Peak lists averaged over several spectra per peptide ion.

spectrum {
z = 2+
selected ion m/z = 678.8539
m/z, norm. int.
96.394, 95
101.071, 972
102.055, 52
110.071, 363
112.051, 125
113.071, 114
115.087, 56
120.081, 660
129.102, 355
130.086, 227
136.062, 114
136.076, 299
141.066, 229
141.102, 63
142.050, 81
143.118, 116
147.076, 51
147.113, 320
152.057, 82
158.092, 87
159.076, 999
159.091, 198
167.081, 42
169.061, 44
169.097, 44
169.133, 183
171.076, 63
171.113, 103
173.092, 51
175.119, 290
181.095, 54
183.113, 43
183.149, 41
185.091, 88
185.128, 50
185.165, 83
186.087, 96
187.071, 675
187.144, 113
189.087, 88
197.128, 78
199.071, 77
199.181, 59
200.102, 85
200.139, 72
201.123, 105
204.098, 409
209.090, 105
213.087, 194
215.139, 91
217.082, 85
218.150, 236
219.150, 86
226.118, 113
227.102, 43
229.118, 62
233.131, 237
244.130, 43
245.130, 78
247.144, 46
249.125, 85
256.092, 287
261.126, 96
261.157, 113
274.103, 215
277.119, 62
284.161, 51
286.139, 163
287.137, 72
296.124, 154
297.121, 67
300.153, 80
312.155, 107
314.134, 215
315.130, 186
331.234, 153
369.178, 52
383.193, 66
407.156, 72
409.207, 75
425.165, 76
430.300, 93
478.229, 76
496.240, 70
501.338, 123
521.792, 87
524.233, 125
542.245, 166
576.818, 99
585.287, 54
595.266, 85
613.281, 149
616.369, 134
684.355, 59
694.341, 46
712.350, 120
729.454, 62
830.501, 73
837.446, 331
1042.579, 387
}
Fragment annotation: 147.113 y1, 218.150 y2, 331.234 y3, 430.300 y4, 501.338 y5, 616.369 y6, 729.454 y7, 830.501 y8, 1042.579 y10, 521.792 y10^2+, 187.071 b2, 315.130 b3, 129.102 y1-H2O, 130.086 y1-NH3, 200.139 y2-H2O, 201.123 y2-NH3, 576.818 y11-H2O^2+, 169.061 b2-H2O, 297.121 b3-H2O, 159.076 a2, 287.137 a3, 286.139 internal-DAV, 296.124 internal-PDT-H2O, 300.153 internal-LDA, 314.134 internal-PDT, 542.245 internal-PDTLD, 613.281 internal-PDTLDA, 101.071 imm. Q, 219.150 y2 isotope
Likeliest peptide: N[Deamidated]AQPDTLDAVLAK (secure, 99%)
Modifications: deamidation on N1
Calculated mass: 1355.6933 Da
Bond coverage: 10 of 12
Species: Escherichia coli

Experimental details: The material is from Escherichia coli. The fragments were produced by HCD.